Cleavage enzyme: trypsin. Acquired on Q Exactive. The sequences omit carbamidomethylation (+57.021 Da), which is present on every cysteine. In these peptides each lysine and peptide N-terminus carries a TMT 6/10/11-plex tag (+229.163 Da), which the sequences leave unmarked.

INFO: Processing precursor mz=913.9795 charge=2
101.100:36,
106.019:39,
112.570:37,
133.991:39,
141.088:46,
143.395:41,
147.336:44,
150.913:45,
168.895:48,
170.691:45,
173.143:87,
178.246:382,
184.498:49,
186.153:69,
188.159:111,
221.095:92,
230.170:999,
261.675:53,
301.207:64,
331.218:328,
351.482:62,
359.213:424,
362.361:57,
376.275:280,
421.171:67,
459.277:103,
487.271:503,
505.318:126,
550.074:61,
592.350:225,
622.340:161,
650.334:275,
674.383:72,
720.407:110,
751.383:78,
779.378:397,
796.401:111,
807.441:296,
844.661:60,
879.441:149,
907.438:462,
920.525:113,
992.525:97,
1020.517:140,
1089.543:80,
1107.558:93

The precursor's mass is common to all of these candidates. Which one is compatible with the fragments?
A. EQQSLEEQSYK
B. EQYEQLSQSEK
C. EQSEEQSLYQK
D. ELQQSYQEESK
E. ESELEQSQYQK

Candidate B.

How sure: 0.99
Peak identities: 230.170 (tag ion); 331.218 (a1); 359.213 (b1); 376.275 (y1); 421.171 (int. QYE); 459.277 (a2); 487.271 (b2); 505.318 (y2); 592.350 (y3); 622.340 (a3); 650.334 (b3); 720.407 (y4); 751.383 (a4); 779.378 (b4); 807.441 (y5); 879.441 (a5); 907.438 (b5); 920.525 (y6); 992.525 (a6); 1020.517 (b6); 1089.543 (b7-H2O); 1107.558 (b7)